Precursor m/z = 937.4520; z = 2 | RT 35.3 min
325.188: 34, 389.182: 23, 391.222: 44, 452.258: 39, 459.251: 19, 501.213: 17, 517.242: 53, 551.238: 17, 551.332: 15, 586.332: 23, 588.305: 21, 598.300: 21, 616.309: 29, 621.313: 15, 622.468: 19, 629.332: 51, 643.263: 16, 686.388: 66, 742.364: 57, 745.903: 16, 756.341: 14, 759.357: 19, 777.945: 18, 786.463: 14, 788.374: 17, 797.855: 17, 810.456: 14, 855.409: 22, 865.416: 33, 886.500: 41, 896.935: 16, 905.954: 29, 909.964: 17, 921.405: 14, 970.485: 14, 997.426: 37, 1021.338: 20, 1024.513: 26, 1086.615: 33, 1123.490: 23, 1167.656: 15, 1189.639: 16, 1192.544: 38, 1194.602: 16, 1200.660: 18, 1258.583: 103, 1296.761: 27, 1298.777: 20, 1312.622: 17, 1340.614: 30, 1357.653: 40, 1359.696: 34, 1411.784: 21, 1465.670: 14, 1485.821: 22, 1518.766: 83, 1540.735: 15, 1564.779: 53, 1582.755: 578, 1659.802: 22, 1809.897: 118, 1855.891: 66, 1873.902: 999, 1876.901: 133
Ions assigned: 629.33 [y5]; 1024.51 [y8]; 1258.58 [y10]; 1357.65 [y11]; 1582.76 [y13]; 865.42 [y14++]; 389.18 [b4]; 517.24 [b5]; 616.31 [b6]; 997.43 [b9]; 1340.61 [y11-NH3]; 1518.77 [y13-CH4SO]; 1564.78 [y13-H2O]; 598.30 [b6-H2O]; 1465.67 [b13-H2O]; 855.41 [b15-H2O++]; 588.31 [a6]
Match: SGFPQVSM[+15.9949]FFTHTFPK 99%
Theoretical neutral mass: 1872.8869 Da | Explained intensity: 34% | Backbone bonds with an ion: 8 of 15 | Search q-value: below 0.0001 | Observed mass: 1872.889 Da | Order taken from the database: S1-G2, S7-M8, F10-T11, H12-K16

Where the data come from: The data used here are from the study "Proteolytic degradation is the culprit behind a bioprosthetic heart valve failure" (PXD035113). Organism: Homo sapiens. The proteins had been digested by trypsin. Spectrometer: maXis.